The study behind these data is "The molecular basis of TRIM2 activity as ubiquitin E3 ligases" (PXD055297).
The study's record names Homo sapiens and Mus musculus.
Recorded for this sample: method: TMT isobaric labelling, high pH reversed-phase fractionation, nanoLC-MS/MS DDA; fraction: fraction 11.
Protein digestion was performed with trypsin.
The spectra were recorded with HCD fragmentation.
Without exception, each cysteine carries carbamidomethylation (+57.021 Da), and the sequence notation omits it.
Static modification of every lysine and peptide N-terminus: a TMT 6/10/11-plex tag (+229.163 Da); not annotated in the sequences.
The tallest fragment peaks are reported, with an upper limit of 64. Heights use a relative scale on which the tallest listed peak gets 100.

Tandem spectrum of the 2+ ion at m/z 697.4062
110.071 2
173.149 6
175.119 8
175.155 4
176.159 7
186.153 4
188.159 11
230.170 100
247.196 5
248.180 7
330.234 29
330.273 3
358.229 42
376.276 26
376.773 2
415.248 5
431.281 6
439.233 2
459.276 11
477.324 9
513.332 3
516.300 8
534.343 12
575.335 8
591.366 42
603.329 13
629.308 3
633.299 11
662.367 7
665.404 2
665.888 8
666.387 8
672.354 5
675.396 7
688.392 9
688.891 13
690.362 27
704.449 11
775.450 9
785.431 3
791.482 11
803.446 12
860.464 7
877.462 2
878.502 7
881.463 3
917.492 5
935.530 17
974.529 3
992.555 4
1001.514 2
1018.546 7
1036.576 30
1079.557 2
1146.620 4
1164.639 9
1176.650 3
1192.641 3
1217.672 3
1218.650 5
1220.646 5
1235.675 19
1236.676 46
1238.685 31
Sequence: QTGSSIGGTK
Confidence: 0.99
Also possible: n/a
PTMs: only the fixed ones
Formula: C53[13C]8H106N14[15N]2O20
Calculated mass: 1392.7978 Da
Mass error: +0.0 ppm
Intensity explained: 64%
Bonds covered: 9 of 9
Protein's organism: Mus musculus
Observed mass: 1392.798 Da
Labelled peaks: 230.170 [whole tag]; 330.234 [a1]; 358.229 [b1]; 376.276 [y1]; 431.281 [a2]; 459.276 [b2]; 477.324 [y2]; 516.300 [b3]; 534.343 [y3]; 575.335 [a4]; 591.366 [y4]; 603.329 [b4]; 662.367 [a5]; 672.354 [b5-H2O]; 688.891 [prec-NH3++]; 690.362 [b5]; 704.449 [y5]; 775.450 [a6]; 785.431 [b6-H2O]; 791.482 [y6]; 803.446 [b6]; 860.464 [b7]; 917.492 [b8]; 935.530 [y8]; 1001.514 [b9-NH3]; 1018.546 [b9]; 1036.576 [y9]